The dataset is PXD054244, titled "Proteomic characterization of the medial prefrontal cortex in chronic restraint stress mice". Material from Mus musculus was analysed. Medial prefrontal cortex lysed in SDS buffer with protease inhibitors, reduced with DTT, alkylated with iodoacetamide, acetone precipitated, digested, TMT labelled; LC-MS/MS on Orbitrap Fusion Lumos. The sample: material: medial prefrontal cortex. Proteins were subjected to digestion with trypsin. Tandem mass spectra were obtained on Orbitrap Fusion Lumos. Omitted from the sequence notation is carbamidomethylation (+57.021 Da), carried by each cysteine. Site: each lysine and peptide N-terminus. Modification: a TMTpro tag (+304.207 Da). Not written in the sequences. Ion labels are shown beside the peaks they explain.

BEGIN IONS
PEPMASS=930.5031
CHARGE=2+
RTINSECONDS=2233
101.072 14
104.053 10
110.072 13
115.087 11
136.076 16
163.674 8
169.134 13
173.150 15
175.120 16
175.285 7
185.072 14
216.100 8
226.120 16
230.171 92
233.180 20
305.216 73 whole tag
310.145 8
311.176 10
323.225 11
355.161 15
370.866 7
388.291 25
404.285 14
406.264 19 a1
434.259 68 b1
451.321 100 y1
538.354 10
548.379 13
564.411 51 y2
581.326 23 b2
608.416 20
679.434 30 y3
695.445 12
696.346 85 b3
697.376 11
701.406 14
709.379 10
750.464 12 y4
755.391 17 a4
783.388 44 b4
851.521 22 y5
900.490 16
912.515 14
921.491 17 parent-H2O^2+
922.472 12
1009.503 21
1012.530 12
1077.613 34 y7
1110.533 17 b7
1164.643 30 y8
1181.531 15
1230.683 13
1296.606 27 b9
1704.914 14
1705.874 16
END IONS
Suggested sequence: EFDSPETADLK
Estimated probability: 0.99
PTMs: only the fixed ones
Elemental formula: C70[13C]14H132N14[15N]4O28
Theoretical neutral mass: 1858.9810 Da
Mass error: +5.7 ppm
Intensity explained: 53%
Bond coverage: 9 of 10
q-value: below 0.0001
Protein's organism: Mus musculus
Order not shown by the fragments: P5-E6